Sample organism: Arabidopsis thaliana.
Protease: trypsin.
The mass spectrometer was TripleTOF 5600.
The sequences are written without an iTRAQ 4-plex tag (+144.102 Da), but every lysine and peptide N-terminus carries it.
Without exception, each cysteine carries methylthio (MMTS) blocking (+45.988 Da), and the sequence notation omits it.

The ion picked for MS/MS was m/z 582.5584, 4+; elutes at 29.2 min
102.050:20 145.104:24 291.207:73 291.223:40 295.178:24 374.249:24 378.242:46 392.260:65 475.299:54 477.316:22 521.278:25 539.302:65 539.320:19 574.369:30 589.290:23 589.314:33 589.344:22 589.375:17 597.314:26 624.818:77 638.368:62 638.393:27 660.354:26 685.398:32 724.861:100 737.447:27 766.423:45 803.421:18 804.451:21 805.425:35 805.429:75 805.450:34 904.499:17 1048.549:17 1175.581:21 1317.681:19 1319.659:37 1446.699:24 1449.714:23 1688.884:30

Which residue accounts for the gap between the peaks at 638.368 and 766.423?
A residue mass of 128.059, that of glutamine (Q), matches the observed gap of 128.055.

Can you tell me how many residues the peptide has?
It has 18 residues.

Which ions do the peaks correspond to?
- y2+ +TK, 392.260
- y3+ +M[Oxidation], 539.302
- y4+ +V, 638.368
- y5+ +Q, 766.423
- b3+ +GKD, 589.344
- b3++, 295.178
- b5+ +TD, 805.429
- b6+ +V, 904.499
- b8+ +SG, 1048.549
- b9++ +E, 589.290
- b10++ +A, 624.818
- b11+ +A, 1319.659
- b12++ +E, 724.861
- y2-H2O+, 374.249
- y3-CH4SO+, 475.299
- y3-H2O+, 521.278
- y4-CH4SO+, 574.369

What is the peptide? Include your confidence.
GKDTDVSGEAAEIQVM[Oxidation]TK
Match confidence: 0.99